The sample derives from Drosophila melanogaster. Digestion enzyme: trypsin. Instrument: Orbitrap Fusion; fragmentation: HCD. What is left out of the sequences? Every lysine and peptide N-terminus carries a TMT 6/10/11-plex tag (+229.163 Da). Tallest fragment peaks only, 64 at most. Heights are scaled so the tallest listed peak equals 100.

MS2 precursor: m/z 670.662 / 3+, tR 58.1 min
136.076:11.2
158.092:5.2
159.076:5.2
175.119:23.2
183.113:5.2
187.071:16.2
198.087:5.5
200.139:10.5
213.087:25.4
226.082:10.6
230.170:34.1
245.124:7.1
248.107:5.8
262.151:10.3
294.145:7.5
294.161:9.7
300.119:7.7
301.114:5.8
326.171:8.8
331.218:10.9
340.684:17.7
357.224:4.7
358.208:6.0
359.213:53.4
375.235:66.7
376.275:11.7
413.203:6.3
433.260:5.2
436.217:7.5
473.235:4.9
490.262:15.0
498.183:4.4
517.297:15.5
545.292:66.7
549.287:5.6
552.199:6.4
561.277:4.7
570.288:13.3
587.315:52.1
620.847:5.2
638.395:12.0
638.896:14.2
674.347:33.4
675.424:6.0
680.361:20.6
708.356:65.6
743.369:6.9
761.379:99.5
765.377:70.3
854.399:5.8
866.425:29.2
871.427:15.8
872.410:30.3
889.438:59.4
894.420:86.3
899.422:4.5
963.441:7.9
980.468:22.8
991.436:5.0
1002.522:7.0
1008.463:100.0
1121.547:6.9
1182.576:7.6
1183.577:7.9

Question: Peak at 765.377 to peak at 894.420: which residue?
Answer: The step is 129.043; glutamate (E) has residue mass 129.043 and matches it.

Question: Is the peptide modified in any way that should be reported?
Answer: No reportable modification.

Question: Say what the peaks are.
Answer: 136.076: immonium Y, 158.092: y_1-NH3, 159.076: internal-GE-CO, 175.119: y_1, 187.071: internal-GE, 213.087: internal-PD, 230.170: intact tag, 245.124: y_2-NH3, 262.151: y_2, 294.161: y_5^2, 300.119: internal-SPD, 301.114: internal-GEN, 326.171: internal-PDL, 331.218: a_1, 357.224: y_3-H2O, 358.208: y_3-NH3, 359.213: b_1, 375.235: y_3, 413.203: internal-SPDL, 436.217: y_8-H2O^2, 473.235: y_4-NH3, 490.262: y_4, 517.297: a_2, 545.292: b_2, 570.288: y_5-NH3, 587.315: y_5, 674.347: y_6, 680.361: a_3, 708.356: b_3, 743.369: y_7-H2O, 761.379: y_7, 765.377: b_4, 866.425: a_5, 871.427: y_8-H2O, 872.410: y_8-NH3, 889.438: y_8, 894.420: b_5, 980.468: a_6, 991.436: b_6-NH3, 1002.522: y_9, 1008.463: b_6, 1121.547: b_7

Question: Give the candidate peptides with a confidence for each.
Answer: EWYGENIQSSPDLSR - almost certain

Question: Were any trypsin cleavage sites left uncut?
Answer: Missed cleavages: none.

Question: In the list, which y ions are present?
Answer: y1, y2, y3, y4, y5, y6, y7, y8 and y9.

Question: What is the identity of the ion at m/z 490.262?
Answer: The peak at m/z 490.262 is y_4: the last 4 residues (DLSR), charge 1+.